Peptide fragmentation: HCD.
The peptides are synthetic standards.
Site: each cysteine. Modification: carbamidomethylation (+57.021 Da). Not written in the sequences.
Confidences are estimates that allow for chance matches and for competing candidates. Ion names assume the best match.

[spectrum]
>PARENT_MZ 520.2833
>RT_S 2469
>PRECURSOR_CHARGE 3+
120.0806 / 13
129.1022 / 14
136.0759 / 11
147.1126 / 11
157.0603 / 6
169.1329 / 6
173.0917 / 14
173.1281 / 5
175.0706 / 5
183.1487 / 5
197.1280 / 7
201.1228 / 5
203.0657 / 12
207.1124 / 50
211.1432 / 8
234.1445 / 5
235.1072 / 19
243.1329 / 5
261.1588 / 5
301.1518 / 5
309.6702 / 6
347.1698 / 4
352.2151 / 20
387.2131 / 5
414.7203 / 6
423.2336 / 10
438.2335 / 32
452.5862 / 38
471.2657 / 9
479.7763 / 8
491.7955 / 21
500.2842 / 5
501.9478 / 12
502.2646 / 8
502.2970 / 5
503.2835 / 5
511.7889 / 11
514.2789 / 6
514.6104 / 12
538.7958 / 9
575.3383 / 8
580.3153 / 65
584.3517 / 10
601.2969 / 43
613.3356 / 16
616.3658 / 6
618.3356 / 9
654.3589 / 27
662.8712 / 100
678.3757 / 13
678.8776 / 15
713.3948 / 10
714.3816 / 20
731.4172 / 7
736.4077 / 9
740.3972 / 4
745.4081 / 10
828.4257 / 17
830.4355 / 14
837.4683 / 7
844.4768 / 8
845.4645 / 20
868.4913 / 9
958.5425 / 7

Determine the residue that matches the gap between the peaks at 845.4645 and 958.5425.
Delta = 113.0780; match: leucine or isoleucine (L/I) (residue mass 113.0841).

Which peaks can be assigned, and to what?
147.11,y1
234.14,y2
438.23,y4
601.30,y5
301.15,y5++
714.38,y6
828.43,y7
414.72,y7++
613.34,y10++
662.87,y11++
736.41,y12++
235.11,b2
618.34,b5
309.67,b5++
731.42,b6
845.46,b7
423.23,b7++
958.54,b8
479.78,b8++
129.10,y1-H2O
207.11,a2
514.28,parent-H2O+++
514.61,parent-NH3+++
120.08,Imm-F
136.08,Imm-Y

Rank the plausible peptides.
SFVRQLNLYGFSK
Posterior probability: 99%

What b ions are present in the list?
b2, b5, b6, b7 and b8.